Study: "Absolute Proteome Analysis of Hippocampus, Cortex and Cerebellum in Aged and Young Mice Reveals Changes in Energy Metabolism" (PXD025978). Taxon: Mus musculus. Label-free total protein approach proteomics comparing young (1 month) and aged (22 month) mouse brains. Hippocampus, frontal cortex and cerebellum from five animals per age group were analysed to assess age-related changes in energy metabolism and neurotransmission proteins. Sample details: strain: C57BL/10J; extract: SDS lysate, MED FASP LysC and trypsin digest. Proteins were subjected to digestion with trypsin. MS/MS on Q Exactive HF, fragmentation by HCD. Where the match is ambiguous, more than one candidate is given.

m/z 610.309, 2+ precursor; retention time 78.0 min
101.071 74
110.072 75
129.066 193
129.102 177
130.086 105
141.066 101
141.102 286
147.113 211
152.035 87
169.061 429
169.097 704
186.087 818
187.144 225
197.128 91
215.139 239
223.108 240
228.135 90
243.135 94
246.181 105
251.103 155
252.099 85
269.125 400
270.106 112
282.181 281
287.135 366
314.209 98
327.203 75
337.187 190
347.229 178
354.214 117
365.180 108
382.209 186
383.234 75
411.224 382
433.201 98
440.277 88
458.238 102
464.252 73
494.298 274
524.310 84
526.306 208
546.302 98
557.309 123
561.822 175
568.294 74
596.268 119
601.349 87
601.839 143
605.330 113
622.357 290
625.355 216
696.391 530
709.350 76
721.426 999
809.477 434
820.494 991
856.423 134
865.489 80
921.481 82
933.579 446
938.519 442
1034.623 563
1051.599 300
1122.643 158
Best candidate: SYIFIYDGNK
Est. probability: 0.90
Lower-ranked matches: nothing close
Modifications: none; Elemental formula: C58H82N12O17; Share of listed intensity explained: 9%; Bond coverage: 6 of 9; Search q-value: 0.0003; Protein's organism: Mus musculus; Order taken from the database: S1-Y2, D7-N9
Fragment annotation: 223.108: a2 | 147.113: y1 | 129.102: y1-H2O | 251.103: b2 | 856.423: y7 | 596.268: y5 | 130.086: y1-NH3 | 433.201: y4 | 709.350: y6
Likely co-fragmented peptide: GQTLVVQFTVK/2 at m/z 610.36, with 186.087: b2 | 246.181: y2 | 287.135: b3 | 347.229: y3 | 494.298: y4 | 622.357: y5 | 721.426: y6 | 820.494: y7 | 933.579: y8 | 1034.623: y9